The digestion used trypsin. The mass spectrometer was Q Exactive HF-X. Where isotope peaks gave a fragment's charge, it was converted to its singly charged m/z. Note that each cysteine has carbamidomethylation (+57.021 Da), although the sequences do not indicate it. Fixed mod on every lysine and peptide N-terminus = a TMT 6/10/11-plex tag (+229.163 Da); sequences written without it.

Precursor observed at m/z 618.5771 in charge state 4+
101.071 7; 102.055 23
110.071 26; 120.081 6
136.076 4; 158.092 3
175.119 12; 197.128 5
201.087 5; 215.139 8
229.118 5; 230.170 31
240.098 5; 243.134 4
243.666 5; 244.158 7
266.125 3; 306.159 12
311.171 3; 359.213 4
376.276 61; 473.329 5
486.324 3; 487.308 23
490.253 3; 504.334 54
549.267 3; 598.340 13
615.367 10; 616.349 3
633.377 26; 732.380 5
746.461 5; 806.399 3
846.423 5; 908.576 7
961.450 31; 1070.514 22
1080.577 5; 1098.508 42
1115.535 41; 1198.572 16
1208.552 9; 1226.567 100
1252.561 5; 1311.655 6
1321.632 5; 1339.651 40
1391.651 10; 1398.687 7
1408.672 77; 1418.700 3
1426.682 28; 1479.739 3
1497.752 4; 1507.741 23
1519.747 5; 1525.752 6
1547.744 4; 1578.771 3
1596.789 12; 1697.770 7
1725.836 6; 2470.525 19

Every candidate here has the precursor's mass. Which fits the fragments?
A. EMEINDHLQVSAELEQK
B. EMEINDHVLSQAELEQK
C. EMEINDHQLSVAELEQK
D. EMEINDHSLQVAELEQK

The answer is C, EMEINDHQLSVAELEQK. Per candidate, the matched b and y ions number 14 for A, 13 for B, 16 for C and 14 for D.

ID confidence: confident, 99%
Interpreted peaks: {"101.07": "immonium Q", "102.06": "immonium E", "110.07": "immonium H", "201.09": "int. AE", "215.14": "int. EI-CO", "230.17": "intact tag", "243.13": "int. EI", "244.16": "y2-NH3^2", "266.13": "int. HQ", "359.21": "b1", "376.28": "y1", "486.32": "y2-H2O", "487.31": "y2-NH3", "490.25": "b2", "504.33": "y2", "615.37": "y3-H2O", "616.35": "y3-NH3", "633.38": "y3", "732.38": "b4", "746.46": "y4", "846.42": "b5", "961.45": "b6", "1070.51": "a7", "1098.51": "b7", "1198.57": "a8", "1208.55": "b8-H2O", "1226.57": "b8", "1311.66": "a9", "1321.63": "b9-H2O", "1339.65": "b9", "1398.69": "a10", "1408.67": "b10-H2O", "1426.68": "b10", "1497.75": "a11", "1507.74": "b11-H2O", "1525.75": "b11", "1578.77": "b12-H2O", "1596.79": "b12", "1725.84": "b13"}